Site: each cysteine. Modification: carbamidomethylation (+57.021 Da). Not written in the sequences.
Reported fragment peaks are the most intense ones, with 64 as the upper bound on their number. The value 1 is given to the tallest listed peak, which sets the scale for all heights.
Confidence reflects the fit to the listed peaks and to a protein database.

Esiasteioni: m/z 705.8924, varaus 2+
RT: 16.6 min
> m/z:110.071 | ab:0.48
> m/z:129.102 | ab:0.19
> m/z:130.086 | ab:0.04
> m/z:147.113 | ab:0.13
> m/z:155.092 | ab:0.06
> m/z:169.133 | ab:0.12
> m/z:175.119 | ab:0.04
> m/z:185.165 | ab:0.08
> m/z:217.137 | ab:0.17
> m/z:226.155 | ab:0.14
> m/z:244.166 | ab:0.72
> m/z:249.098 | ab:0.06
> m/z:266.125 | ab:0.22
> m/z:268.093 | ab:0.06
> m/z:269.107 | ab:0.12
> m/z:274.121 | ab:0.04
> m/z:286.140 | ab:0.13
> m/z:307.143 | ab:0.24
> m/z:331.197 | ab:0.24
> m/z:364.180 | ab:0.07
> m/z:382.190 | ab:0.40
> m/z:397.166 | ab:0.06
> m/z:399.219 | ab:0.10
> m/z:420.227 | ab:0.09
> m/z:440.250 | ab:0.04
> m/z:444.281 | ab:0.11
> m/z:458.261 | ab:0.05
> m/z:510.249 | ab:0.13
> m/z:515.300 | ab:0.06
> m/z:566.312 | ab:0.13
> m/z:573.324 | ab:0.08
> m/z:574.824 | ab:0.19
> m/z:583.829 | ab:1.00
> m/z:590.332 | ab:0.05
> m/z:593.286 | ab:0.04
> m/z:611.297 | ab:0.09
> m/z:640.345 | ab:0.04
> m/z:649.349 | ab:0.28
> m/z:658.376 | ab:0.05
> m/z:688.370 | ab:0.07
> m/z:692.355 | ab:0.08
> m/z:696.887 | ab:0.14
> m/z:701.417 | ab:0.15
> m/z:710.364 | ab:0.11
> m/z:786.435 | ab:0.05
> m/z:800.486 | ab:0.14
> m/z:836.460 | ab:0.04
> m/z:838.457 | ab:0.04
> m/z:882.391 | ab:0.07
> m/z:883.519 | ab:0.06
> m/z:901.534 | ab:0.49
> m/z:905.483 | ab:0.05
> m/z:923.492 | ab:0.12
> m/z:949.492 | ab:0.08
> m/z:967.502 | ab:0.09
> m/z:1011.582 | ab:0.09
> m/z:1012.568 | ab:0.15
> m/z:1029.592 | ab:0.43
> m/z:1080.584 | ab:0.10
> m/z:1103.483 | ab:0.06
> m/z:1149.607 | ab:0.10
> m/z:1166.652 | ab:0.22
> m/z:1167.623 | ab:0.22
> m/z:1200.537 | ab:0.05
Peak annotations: {"y10++": 583.829, "y2+": 244.166, "y8+": 901.534, "Imm-H": 110.071, "y9+": 1029.592, "b3+": 382.190, "y11++": 649.349, "y3+": 331.197, "y10+": 1166.652, "internal-HQ": 266.125, "b10+": 1167.623, "y1-H2O+": 129.102, "y10-H2O++": 574.824, "a2+": 217.137, "y9-NH3+": 1012.568, "y6+": 701.417, "y2-H2O+": 226.155, "precursor-H2O++": 696.887, "y7+": 800.486, "b4+": 510.249, "y1+": 147.113, "internal-MH": 269.107, "y4+": 444.281, "b6+": 710.364, "b9+": 1080.584, "b10-H2O+": 1149.607, "b5+": 611.297, "y9-H2O+": 1011.582, "b8+": 967.502, "b8-H2O+": 949.492, "b6-H2O+": 692.355, "y5+": 573.324, "b3-H2O+": 364.180, "y8-H2O+": 883.519, "internal-MHQ": 397.166, "y9++": 515.300, "internal-TVKE": 458.261, "b5-H2O+": 593.286, "y11-H2O++": 640.345, "b7+": 838.457, "y1-NH3+": 130.086}
Peptide call: IMHQTVKELSPK (99%)
Molecular formula: C62H107N17O18S | Error: +0.1 ppm | Share of listed intensity explained: 81% | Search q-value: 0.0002 | Order not fixed by the main ion series: none

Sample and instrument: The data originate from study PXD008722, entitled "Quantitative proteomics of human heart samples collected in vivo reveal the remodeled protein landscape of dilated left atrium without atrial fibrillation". Sample organism: Homo sapiens. The sample: material: right atrium biopsy; clinical group: mitral valve regurgitation; fraction: 1. The peptides come from proteins digested with trypsin. The fragmentation method was HCD, and the measurements were made on Q Exactive.